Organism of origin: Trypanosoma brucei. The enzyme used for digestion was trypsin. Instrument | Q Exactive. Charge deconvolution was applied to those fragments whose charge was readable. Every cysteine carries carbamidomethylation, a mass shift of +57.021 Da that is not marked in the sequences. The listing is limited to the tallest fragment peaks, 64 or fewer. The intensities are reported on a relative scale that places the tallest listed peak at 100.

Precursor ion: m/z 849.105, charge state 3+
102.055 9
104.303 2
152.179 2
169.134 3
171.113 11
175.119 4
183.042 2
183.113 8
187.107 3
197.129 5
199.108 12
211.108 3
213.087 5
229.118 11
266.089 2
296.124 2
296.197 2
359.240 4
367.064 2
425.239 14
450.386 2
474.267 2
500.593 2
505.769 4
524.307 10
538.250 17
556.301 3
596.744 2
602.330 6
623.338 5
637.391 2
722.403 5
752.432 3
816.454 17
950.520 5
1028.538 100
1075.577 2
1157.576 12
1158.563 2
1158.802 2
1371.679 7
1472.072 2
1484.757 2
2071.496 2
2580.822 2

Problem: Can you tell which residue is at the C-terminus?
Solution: Arginine, written R.

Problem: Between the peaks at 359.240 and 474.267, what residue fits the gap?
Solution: The difference is 115.027, which corresponds to aspartate (D), residue mass 115.027.

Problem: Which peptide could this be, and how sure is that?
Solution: {"[Gln->pyro-Glu]-QVEPTPVVEVIDVEPDTLQDAIR": 0.99}

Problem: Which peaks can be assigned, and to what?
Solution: Imm-E at 102.055, int(PV-CO) at 169.134, int(PT-CO) at 171.113, y1 at 175.119, a2 at 183.113, int(PV) at 197.129, int(PT) at 199.108, b2 at 211.108, int(PD) at 213.087, int(VE) at 229.118, int(PVV) at 296.197, y3 at 359.240, int(PVVE) at 425.239, y4 at 474.267, y9-H2O(2+) at 505.769, int(PVVEV) at 524.307, b5 at 538.250, y5 at 602.330, int(PTPVVE) at 623.338, int(PVVEVI) at 637.391, y7 at 816.454, y9 at 1028.538, y10 at 1157.576, y12 at 1371.679, y13 at 1484.757

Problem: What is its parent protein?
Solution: 40S ribosomal protein S12 (Tb10.6k15.2050, Q38AC1), residues 10 to 32.

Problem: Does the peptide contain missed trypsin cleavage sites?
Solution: Zero.

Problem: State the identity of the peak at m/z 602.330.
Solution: m/z: 602.330 | Ion: y5 | Description: the last 5 residues (QDAIR), charge 1+